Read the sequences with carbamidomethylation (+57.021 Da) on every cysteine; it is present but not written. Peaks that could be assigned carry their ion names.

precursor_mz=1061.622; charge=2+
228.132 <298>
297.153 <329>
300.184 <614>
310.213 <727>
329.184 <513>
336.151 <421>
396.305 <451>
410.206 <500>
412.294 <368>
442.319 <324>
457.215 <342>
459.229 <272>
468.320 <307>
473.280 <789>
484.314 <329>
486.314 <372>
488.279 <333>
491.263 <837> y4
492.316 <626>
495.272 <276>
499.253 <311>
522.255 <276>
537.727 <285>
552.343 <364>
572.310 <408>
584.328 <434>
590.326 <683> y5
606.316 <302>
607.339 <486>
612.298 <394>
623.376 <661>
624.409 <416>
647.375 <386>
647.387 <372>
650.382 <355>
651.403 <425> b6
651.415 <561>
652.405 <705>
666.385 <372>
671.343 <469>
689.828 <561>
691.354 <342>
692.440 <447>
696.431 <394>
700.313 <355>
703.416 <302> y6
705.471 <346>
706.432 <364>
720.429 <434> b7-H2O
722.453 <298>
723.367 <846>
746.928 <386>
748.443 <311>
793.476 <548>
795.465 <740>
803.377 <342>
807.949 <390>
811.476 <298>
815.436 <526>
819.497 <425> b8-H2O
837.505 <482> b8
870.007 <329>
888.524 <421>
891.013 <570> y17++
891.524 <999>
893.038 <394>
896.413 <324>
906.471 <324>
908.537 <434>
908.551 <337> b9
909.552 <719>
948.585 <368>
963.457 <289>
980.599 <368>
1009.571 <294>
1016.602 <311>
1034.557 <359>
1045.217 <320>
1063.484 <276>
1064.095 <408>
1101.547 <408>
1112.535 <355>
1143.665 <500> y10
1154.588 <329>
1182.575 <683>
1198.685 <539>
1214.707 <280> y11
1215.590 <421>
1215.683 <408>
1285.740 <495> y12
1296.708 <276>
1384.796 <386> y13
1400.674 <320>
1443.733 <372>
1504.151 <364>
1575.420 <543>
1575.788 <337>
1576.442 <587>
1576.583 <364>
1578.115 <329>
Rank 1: IDLPVLSVAAQQIAIVLACK (0.90)
Elemental formula: C96H168N24O27S
Matched intensity: 14%
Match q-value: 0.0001
Precursor neutral mass: 2121.229 Da
Stretches of unproven order: I1-L3, P4-L6, Q11-A14, L17-K20

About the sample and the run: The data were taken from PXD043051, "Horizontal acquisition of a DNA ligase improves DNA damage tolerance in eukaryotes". Material from Adineta vaga was analysed. The sample: material: whole animal soluble protein extract. Digested with trypsin. The peptides were measured on timsTOF Pro.